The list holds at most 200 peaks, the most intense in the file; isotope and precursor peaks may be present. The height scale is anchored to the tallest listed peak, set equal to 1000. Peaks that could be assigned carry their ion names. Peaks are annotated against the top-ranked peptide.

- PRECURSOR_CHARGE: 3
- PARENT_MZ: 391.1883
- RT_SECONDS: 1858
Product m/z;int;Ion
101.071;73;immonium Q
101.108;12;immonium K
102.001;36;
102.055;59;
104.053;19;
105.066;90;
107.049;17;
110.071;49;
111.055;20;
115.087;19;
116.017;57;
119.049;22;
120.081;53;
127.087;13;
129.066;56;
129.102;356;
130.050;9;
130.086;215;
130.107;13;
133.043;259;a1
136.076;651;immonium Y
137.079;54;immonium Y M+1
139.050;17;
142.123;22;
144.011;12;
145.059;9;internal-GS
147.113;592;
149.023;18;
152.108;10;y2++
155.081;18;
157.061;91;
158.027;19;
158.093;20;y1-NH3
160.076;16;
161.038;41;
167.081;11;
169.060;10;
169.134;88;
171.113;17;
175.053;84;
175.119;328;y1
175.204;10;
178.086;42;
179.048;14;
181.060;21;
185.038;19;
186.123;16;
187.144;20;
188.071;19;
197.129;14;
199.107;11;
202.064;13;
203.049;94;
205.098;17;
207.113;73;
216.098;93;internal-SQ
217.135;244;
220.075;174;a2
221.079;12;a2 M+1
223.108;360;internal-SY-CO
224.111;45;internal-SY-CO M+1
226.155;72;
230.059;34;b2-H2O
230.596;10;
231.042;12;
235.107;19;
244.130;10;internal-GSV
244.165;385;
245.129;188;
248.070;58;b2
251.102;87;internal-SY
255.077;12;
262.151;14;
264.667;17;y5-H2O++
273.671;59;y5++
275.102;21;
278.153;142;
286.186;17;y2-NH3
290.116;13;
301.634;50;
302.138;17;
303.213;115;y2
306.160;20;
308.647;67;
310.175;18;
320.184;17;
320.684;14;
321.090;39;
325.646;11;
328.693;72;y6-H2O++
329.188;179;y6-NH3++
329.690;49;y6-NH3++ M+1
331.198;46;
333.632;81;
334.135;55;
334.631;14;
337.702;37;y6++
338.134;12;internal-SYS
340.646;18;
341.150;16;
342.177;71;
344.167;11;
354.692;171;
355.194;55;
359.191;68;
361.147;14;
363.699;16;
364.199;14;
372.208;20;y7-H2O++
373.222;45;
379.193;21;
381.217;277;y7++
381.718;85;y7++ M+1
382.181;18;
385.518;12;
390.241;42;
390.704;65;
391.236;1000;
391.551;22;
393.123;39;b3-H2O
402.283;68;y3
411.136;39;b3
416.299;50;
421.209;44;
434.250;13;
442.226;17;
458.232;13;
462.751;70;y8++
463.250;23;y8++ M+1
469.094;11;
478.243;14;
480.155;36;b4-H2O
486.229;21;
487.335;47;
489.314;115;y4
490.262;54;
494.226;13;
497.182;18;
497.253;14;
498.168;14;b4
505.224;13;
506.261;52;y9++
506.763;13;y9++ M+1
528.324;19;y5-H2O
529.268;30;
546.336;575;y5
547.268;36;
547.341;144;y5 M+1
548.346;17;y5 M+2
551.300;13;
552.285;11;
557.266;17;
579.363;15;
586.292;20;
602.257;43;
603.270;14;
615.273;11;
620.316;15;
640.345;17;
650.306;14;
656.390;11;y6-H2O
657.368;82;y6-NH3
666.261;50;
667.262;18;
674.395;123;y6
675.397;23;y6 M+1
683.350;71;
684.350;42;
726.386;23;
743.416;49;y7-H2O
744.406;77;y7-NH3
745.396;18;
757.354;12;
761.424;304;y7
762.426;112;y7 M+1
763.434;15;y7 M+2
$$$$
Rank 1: C[Carbamidomethyl]SYSQGSVKR (prob. 99%)
Formula: C47H78N16O17S
Calculated mass: 1170.5452 Da
Precursor mass error: -1.8 ppm
Share of listed intensity explained: 44%
Cleavages seen: 9 of 9
Species: Homo sapiens
Neutral mass: 1170.543 Da

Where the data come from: Sample source (organism): Homo sapiens. Experimental condition: material: cell line; strain: PEO4. The proteins had been digested by trypsin. Fragmentation was done with HCD.